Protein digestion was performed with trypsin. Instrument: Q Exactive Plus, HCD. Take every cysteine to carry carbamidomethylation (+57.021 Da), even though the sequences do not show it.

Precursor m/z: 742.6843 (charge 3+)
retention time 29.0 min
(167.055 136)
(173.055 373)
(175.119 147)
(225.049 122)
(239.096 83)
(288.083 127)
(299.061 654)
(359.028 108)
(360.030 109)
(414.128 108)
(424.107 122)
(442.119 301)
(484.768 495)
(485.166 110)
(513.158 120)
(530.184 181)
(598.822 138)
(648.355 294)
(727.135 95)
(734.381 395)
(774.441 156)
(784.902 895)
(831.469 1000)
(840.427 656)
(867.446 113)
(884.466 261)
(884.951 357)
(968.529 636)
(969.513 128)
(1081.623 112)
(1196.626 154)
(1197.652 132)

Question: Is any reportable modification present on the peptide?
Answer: No, nothing to report.

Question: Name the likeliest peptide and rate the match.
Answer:
- DGDGNAQTGDVDLHGSSNVLVR	99%

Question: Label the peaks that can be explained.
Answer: y8 831.469; y15²⁺ 784.902; y16-NH3²⁺ 840.427; y9 968.529; y9²⁺ 484.768; y14²⁺ 734.381; b2 173.055; b5-NH3 442.119; y12²⁺ 648.355; b6 530.184; y7 774.441; y11 1196.626; y1 175.119; y11²⁺ 598.822; b3 288.083; b6-NH3 513.158; y10 1081.623

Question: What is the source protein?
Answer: mannose-1-phosphate guanylyltransferase (CCNA_03733, A0A0H3CDV9), residues 285 to 306.

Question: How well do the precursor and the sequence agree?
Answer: Since the calculated m/z is 742.6842, the error works out to +0.1 ppm.

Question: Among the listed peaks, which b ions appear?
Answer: b2, b3 and b6.